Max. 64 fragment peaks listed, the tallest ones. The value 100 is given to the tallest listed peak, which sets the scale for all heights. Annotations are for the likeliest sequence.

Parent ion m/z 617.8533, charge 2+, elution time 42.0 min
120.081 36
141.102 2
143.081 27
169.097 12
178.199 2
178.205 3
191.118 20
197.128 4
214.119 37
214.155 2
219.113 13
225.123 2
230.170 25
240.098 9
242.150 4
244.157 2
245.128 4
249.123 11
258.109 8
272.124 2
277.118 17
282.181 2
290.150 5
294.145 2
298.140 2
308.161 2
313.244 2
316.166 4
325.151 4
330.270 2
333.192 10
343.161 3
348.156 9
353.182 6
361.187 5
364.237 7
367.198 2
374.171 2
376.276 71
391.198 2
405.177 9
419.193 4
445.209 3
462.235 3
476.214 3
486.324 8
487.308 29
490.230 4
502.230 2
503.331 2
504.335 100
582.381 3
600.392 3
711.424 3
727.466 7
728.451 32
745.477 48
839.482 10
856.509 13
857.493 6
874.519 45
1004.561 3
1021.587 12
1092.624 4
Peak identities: 120.081 -> immonium F, 143.081 -> b(2), 191.118 -> internal AF-CO, 214.119 -> b(3), 214.155 -> internal QL-CO, 219.113 -> internal AF, 230.170 -> whole tag, 240.098 -> internal EQ-H2O, 242.150 -> internal QL, 249.123 -> internal FE-CO, 258.109 -> internal EQ, 277.118 -> internal FE, 290.150 -> internal AAF, 333.192 -> a(4), 348.156 -> internal AFE, 361.187 -> b(4), 376.276 -> y(1), 405.177 -> internal FEQ, 419.193 -> internal AAFE, 462.235 -> a(5), 476.214 -> internal AFEQ, 486.324 -> y(2)-H2O, 487.308 -> y(2)-NH3, 490.230 -> b(5), 504.335 -> y(2), 600.392 -> y(3)-NH3, 727.466 -> y(4)-H2O, 728.451 -> y(4)-NH3, 745.477 -> y(4), 856.509 -> y(5)-H2O, 857.493 -> y(5)-NH3, 874.519 -> y(5), 1004.561 -> y(6)-NH3, 1021.587 -> y(6), 1092.624 -> y(7)
Putative peptide: AAAFEQLQK(+229.16) 99%
Molecular formula: C53[13C]4H92N13[15N]O16; Precursor mass error: +0.0 ppm; Bonds covered: 6 of 8; Precursor neutral mass: 1233.692 Da; Residues the ladder does not order: Q6-L7

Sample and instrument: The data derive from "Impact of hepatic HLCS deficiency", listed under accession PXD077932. The sample is from Mus musculus. Experimental condition: run type: fraction series; material: liver; genotype: Hlcs floxed; time: 24 h fasted; tmt mix: eGFP-injected control and iCre-injected Hlcs liver knockout; fraction: 17. Digestion of the proteins employed trypsin. Mass spectrometer Orbitrap Fusion Lumos, fragmentation HCD.